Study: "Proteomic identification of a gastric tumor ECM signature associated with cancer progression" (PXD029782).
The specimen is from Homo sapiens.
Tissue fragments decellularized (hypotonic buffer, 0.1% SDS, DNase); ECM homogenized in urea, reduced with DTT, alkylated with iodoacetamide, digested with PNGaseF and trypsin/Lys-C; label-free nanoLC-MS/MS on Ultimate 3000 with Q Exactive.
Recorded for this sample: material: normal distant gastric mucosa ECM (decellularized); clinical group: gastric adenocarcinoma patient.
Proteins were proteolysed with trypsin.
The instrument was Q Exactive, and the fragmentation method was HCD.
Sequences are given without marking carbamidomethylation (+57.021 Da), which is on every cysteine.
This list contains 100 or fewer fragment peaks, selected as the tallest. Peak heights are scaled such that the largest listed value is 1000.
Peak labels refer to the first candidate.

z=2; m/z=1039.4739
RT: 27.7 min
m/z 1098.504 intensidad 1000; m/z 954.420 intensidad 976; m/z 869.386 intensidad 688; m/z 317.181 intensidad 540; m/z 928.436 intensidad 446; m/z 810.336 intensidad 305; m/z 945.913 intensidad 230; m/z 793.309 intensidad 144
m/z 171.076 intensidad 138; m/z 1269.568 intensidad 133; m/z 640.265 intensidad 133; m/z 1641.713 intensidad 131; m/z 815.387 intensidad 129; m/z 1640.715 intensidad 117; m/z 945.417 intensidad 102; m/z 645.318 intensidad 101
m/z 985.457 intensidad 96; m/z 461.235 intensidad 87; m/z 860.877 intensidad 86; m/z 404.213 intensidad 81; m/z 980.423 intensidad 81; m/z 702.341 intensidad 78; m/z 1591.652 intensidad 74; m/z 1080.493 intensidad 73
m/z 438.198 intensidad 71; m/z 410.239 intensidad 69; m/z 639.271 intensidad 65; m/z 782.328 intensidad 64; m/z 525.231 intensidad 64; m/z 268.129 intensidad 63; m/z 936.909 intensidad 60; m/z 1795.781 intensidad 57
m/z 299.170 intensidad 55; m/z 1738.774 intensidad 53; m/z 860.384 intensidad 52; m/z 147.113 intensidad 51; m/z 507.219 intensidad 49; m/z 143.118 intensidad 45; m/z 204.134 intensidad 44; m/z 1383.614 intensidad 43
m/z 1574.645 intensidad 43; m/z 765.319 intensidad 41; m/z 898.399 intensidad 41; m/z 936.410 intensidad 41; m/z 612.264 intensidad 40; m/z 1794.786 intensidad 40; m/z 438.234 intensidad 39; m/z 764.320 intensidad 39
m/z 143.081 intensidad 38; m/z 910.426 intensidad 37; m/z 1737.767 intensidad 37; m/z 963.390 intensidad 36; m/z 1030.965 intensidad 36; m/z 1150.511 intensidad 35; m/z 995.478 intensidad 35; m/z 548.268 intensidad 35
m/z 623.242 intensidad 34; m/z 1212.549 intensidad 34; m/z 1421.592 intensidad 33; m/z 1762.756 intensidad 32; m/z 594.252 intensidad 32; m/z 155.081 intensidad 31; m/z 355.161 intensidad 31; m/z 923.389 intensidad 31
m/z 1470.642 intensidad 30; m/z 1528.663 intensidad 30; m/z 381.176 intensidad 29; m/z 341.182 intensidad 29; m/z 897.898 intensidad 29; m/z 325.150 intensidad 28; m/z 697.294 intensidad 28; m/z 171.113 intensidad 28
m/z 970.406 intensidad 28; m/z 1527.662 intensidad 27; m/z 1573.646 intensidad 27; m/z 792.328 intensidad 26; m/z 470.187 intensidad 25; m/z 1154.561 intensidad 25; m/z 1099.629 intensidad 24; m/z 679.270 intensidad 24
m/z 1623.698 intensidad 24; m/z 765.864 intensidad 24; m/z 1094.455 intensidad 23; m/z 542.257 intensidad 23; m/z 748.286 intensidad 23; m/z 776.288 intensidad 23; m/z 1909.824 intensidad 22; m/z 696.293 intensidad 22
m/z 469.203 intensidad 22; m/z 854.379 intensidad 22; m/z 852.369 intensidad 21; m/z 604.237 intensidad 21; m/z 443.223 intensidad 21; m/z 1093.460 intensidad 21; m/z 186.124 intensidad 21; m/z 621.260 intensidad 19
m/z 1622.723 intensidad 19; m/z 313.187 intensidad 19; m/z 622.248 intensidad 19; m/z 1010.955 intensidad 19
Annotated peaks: 147.113 y1, 204.134 y2, 317.181 y3, 404.213 y4, 461.235 y5, 548.268 y6, 645.318 y7, 702.341 y8, 815.387 y9, 928.436 y10, 985.457 y11, 1098.504 y12, 1212.549 y13, 1269.568 y14, 1383.614 y15, 1470.642 y16, 1527.662 y17, 1640.715 y18, 1737.767 y19, 869.386 y19²⁺, 1794.786 y20, 897.898 y20²⁺, 954.420 y21²⁺, 1010.955 y22²⁺, 171.113 b2, 341.182 b4, 438.234 b5, 1150.511 b13, 186.124 y2-H2O, 299.170 y3-H2O, 443.223 y5-H2O, 910.426 y10-H2O, 1080.493 y12-H2O, 1623.698 y18-NH3, 860.384 y19-H2O²⁺, 860.877 y19-NH3²⁺, 945.417 y21-H2O²⁺, 945.913 y21-NH3²⁺, 143.118 a2, 313.187 a4, 410.239 a5, 1030.965 parent-NH3²⁺, 143.081 internal P[Oxidation]G-CO, 155.081 internal GP, 171.076 internal P[Oxidation]G, 268.129 internal P[Oxidation]GP, 325.150 internal GPP[Oxidation]G, 355.161 internal PP[Oxidation]GS, 381.176 internal P[Oxidation]GPP[Oxidation], 438.198 internal P[Oxidation]GPP[Oxidation]G, 469.203 internal PP[Oxidation]GSN, 525.231 internal P[Oxidation]GPP[Oxidation]GS, 898.399 y20²⁺ isotope, 1528.663 y17 isotope, 1641.713 y18 isotope, 1738.774 y19 isotope, 1795.781 y20 isotope
ID: GLP[Oxidation]GPP[Oxidation]GSNGNP[Oxidation]GP[Oxidation]P[Oxidation]GPSGSP[Oxidation]GK, probability 0.90
PTMs: oxidation on P3, oxidation on P6, oxidation on P12, oxidation on P14, oxidation on P15 and oxidation on P21
Molecular formula: C85H132N26O35
Calculated mass: 2076.9348 Da
Backbone bonds with an ion: 22 of 22
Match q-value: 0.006
Protein's organism: Homo sapiens
Measured neutral mass: 2076.933 Da
Order not shown by the fragments: none